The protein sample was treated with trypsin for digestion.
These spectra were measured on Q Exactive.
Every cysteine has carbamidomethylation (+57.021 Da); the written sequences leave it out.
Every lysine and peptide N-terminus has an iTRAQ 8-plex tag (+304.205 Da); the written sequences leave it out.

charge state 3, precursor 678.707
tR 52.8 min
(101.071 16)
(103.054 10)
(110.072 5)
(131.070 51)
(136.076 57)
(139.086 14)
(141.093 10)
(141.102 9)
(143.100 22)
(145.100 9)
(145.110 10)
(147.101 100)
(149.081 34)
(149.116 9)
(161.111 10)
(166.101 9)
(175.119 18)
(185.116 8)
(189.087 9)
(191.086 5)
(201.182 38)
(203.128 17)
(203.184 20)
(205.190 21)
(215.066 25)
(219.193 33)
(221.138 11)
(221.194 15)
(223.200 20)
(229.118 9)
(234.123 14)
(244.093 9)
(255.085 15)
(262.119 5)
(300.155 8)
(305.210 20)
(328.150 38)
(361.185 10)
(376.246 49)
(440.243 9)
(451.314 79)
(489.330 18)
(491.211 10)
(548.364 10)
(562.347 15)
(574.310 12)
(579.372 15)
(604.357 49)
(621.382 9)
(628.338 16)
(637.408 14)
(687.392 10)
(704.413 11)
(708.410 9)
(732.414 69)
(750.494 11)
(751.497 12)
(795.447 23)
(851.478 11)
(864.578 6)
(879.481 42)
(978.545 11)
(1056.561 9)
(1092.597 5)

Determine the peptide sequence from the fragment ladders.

In neutral form, the 3+ precursor at m/z 678.707 has a mass of 2033.099 Da.

y series (read from the C-terminus; start 19.018, water plus a proton):
y1 451.314: +432.296 = K(+304.21)
y2 579.372: +128.058 = Q
y3 708.410: +129.038 = E
y4 795.447: +87.037 = S
y6 1056.561: +261.114 = a gap consistent with F + N
Gap between the last y ion and the whole peptide (MH+): 977.55 = an open gap

From a start of one proton (1.007), the b ions read from the N-terminal end:
b1 376.246: +375.239 = A with the terminal +304.21
b2 489.330: +113.084 = L/I
b3 604.357: +115.027 = D
b4 732.414: +128.057 = Q
b5 879.481: +147.067 = F
b6 978.545: +99.064 = V
b7 1092.597: +114.052 = N

Joining the ladders at b 1092.597 and y 795.447: 147.07 = F

The peptide in the match is ALDQFVNFSEQK, at 2033.104 Da by calculation. Note that the steps do not separate L from I.

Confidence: 99%
Peaks accounted for: 451.314 is y1+ | 732.414 is b4+ | 604.357 is b3+ | 376.246 is b1+ | 879.481 is b5+ | 795.447 is y4+ | 305.210 is tag ion | 489.330 is b2+ | 101.071 is immonium Q | 579.372 is y2+ | 562.347 is y2-NH3+ | 978.545 is b6+ | 361.185 is int FVN | 708.410 is y3+ | 1056.561 is y6+ | 1092.597 is b7+